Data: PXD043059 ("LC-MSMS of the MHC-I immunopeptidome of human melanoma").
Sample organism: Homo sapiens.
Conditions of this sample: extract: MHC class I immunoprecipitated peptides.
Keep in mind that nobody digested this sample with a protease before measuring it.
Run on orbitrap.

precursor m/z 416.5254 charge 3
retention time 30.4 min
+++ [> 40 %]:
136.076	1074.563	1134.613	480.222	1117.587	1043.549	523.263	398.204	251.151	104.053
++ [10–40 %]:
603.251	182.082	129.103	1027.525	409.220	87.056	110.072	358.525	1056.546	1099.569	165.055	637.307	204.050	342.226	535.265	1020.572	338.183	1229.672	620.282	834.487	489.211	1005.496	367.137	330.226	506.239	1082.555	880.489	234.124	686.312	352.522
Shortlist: {"LHNDMNNARY": "99%"}
Mods: none; Elemental formula: C51H78N18O17S; Calculated monoisotopic mass: 1246.5513 Da; Precursor mass error: +2.5 ppm; Matched intensity: 41%; Backbone bonds with an ion: 7 of 9; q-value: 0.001; Taxon: Homo sapiens; Precursor neutral mass: 1246.554 Da
Interpreted peaks: y1 +Y 182.082 | y2 +R 338.183 | y3 +A 409.220 | y4 +N 523.263 | y5 +N 637.307 | b2 +LH 251.151 | b4 +ND 480.222 | y4-NH3 506.239 | y5-NH3 620.282 | internal HND 367.137 | immonium N 87.056 | immonium M 104.053 | immonium H 110.072 | immonium Y 136.076